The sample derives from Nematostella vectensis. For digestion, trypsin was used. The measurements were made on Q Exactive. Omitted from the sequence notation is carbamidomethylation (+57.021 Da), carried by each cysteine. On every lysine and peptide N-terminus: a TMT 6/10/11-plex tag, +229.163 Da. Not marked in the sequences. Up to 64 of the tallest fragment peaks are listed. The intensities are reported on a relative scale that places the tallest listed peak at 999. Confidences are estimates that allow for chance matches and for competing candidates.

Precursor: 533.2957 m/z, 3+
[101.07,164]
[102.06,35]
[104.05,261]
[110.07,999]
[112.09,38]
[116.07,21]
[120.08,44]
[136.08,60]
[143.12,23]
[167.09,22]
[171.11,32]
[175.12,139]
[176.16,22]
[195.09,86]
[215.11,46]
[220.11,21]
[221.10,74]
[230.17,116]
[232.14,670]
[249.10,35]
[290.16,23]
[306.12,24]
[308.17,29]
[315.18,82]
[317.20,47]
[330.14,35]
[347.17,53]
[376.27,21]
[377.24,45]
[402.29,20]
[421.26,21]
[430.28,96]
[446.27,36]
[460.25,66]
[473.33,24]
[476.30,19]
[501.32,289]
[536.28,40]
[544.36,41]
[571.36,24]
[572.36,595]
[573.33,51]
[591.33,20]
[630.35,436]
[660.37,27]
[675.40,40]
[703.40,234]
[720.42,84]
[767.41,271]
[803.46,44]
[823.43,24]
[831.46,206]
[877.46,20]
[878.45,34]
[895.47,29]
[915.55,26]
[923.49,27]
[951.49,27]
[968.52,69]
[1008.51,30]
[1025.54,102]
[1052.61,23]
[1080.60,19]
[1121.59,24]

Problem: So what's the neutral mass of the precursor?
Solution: 1596.865 Da, obtained as 3 × (m/z − 1.00728).

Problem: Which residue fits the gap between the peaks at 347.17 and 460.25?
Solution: The separation is 113.08, consistent with leucine or isoleucine (L/I) at residue mass 113.08.

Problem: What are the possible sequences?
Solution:
* SLAAMQHGLIDGR [confident, 99%]

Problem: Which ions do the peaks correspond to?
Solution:
101.07,Q immonium
104.05,M immonium
110.07,H immonium
112.09,R-NH3 immonium
143.12,internal-GL-CO
167.09,internal-HG-CO
171.11,internal-GL
175.12,y1
195.09,internal-HG
215.11,y2-NH3
230.17,intact tag
232.14,y2
308.17,internal-HGL
317.20,b1
330.14,y3-NH3
347.17,y3
402.29,a2
421.26,internal-HGLI
430.28,b2
460.25,y4
473.33,a3
501.32,b3
544.36,a4
572.36,b4
573.33,y5
630.35,y6
675.40,a5
703.40,b5
767.41,y7
803.46,a6
831.46,b6
877.46,y8-H2O
878.45,y8-NH3
895.47,y8
951.49,b7-NH3
968.52,b7
1008.51,b8-NH3
1025.54,b8
1121.59,b9-NH3

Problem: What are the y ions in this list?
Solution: y1, y2, y3, y4, y5, y6, y7 and y8.

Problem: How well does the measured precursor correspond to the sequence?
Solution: m/z calculated: 533.2942. Resulting error: +2.7 ppm.

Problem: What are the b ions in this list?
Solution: b1, b2, b3, b4, b5, b6, b7 and b8.

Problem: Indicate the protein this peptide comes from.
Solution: G-protein coupled receptors family 1 profile domain-containing protein (NEMVEDRAFT_v1g209522, A7SB18), residues 182 to 194.